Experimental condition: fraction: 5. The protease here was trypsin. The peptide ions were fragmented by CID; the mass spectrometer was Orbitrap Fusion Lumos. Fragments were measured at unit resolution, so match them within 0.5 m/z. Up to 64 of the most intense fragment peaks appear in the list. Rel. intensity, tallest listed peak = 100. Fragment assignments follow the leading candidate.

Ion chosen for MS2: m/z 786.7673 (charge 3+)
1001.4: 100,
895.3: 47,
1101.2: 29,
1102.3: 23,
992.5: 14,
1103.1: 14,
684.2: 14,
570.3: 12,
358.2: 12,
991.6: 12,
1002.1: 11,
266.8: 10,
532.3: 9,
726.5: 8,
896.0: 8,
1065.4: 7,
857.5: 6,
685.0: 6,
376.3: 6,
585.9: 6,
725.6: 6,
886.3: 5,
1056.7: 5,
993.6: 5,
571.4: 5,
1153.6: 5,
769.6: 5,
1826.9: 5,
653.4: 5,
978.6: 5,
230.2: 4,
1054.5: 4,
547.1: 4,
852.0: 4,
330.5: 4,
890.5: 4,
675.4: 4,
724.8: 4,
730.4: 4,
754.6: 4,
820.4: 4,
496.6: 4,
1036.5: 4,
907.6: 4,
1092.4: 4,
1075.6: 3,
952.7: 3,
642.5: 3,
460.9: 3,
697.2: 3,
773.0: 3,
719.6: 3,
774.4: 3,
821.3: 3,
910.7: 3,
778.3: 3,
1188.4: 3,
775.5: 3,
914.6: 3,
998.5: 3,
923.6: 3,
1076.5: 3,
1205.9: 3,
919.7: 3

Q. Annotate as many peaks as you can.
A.
376.3 → y1+
532.3 → y2+
266.8 → y2++
907.6 → y5+
978.6 → y6+
895.3 → y13++
952.7 → y14++
1001.4 → y15++
358.2 → b1+
570.3 → b3+
820.4 → b5+
1054.5 → b7+
1153.6 → b8+
726.5 → b11++
1826.9 → b14+
890.5 → y5-NH3+
1075.6 → y7-NH3+
1036.5 → b7-H2O+
571.4 → b3+ isotope
1076.5 → y7-NH3+ isotope

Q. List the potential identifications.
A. (tmt)-QPDSYFSVLNAFIDRK(tmt) [confident]